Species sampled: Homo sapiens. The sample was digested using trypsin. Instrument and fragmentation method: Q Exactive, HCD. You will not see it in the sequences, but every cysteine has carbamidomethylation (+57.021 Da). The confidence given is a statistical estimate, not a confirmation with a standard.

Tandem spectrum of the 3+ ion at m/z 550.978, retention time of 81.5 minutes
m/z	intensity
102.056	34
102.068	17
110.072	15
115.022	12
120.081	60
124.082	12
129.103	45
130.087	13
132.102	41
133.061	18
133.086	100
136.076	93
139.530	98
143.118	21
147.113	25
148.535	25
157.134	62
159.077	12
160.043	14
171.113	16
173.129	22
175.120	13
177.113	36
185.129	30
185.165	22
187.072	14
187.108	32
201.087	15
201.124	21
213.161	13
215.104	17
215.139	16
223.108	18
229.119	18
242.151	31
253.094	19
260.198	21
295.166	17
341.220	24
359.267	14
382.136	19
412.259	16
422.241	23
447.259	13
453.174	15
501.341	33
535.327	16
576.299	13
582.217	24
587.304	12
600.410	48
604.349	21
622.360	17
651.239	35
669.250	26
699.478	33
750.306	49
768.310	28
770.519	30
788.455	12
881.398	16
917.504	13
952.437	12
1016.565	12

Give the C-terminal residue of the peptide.
Lysine, written K.

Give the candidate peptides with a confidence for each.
{"DHEAESVLAVVAAVLK": "near certain"}

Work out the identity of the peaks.
y1 147.113
y2 260.198
y3 359.267
y5 501.341
y6 600.410
y7 699.478
y8 770.519
b2 253.094
b3 382.136
b4 453.174
b5 582.217
b6 669.250
b8 881.398
b9 952.437
y1-H2O 129.103
y1-NH3 130.087
b6-H2O 651.239
b7-H2O 750.306
VAA internal 242.151
AVVA internal 341.220
immonium E 102.056
immonium H 110.072